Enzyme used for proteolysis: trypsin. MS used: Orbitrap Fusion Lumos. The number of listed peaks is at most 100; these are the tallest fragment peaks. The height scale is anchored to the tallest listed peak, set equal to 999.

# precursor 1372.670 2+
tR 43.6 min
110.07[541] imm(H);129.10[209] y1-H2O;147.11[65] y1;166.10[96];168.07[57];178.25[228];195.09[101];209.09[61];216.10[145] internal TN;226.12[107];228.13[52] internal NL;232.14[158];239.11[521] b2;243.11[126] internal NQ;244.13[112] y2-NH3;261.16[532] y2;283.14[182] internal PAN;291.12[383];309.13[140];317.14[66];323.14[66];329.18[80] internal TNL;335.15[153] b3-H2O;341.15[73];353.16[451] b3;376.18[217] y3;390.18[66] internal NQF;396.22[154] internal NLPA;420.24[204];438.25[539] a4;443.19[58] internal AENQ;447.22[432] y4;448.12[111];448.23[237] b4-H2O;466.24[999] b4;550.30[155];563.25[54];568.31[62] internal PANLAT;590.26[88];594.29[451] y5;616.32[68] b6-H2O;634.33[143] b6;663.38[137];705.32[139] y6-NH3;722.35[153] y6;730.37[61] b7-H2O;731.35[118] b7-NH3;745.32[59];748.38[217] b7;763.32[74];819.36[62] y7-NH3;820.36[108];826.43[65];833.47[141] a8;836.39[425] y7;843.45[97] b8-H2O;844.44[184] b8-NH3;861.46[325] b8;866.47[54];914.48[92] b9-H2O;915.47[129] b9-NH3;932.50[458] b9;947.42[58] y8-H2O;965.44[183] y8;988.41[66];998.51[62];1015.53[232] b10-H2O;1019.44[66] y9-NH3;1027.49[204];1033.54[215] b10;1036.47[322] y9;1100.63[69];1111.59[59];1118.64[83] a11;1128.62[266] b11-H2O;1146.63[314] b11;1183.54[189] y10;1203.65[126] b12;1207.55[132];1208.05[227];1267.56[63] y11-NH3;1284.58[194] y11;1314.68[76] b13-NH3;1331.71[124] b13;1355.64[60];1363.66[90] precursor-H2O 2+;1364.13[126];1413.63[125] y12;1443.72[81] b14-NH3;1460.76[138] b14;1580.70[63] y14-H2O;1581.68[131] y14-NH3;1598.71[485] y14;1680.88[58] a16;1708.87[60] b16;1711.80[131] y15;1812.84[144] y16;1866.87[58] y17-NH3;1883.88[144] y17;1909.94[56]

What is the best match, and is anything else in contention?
{"HTNLPANLATIGQETFAENQFADNK": 0.99}

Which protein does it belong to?
Leucine-rich repeat domain-containing protein (CTM53_07075, A0AAJ3RT53), residues 150 to 174; it is shared, with other genes numbering 3.